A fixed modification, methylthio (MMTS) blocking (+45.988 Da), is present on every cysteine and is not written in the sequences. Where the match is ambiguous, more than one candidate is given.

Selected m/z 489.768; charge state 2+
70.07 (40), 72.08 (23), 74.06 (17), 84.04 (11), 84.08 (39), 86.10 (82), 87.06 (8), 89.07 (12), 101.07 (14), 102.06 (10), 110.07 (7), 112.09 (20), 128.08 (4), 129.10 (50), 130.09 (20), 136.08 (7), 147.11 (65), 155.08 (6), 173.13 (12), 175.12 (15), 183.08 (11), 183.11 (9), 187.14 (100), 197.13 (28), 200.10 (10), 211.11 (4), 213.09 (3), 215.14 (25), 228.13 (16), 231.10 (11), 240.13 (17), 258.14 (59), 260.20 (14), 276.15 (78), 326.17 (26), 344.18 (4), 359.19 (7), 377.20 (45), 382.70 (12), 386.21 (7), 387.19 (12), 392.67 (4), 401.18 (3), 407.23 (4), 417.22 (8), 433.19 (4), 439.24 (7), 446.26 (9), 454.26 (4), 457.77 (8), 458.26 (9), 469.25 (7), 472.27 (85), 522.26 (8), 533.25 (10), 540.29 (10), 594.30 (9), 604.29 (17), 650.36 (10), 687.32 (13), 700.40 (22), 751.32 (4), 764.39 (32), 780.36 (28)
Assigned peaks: y(1) 147.11, y(2) 260.20, y(3) 407.23, y(4) 522.26, y(5) 650.36, y(6) 764.39, y(6)++ 382.70, y(7)++ 439.24, b(2) 215.14, y(1)-H2O 129.10, y(1)-NH3 130.09, y(6)-CH4SO 700.40, b(2)-H2O 197.13, a(1) 74.06, a(2) 187.14, p-CH4SO++ 457.77, K-NH3 immonium 84.08, L/I immonium 86.10, N immonium 87.06
Sequences that fit:
1) TLNKDM(ox)LK | 0.99
PTMs: oxidation on M6
Molecular formula: C41H75N11O14S
Calculated mass: 977.5216 Da
Share of listed intensity explained: 43%
Cleavages seen: 7 of 7
Taxon: Saccharomyces cerevisiae
Measured neutral mass: 977.521 Da
Order not fixed by the main ion series: none

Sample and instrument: Organism: Saccharomyces cerevisiae. Digestion protease: trypsin. The instrument in this experiment was Q Exactive.